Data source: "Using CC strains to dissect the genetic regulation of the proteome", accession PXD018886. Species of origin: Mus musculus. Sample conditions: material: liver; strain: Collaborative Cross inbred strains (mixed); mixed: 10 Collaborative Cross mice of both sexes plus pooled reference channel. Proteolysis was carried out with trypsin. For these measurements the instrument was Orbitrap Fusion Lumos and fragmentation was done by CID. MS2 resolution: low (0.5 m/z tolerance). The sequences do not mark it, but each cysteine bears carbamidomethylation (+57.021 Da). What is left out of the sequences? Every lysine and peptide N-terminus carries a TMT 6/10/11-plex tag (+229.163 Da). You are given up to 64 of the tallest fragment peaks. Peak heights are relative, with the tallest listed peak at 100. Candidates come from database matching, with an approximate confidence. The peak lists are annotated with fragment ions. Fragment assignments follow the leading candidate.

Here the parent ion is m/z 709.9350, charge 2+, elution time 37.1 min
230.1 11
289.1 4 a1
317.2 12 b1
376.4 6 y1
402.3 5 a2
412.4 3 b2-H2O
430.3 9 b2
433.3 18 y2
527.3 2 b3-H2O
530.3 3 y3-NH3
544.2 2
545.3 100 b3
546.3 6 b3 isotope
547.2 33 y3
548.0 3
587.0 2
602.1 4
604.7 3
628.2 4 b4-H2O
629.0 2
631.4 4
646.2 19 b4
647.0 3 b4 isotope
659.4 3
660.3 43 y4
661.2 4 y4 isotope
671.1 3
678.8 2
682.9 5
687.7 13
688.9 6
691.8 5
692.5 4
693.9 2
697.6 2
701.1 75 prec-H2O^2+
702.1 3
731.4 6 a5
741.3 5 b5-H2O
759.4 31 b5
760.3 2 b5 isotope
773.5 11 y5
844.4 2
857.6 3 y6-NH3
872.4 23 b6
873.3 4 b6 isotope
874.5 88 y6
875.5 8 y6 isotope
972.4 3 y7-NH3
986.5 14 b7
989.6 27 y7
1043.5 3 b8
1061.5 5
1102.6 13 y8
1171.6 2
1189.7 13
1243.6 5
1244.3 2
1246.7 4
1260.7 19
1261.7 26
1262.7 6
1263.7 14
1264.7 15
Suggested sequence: SIDTIINGK 0.99
Modifications: only the fixed ones
Molecular formula: C57[13C]8H113N13[15N]2O19
Precursor mass error: +0.6 ppm
Intensity explained: 75%
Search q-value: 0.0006
Termini: one end was not made by the enzyme
Order not fixed by the main ion series: none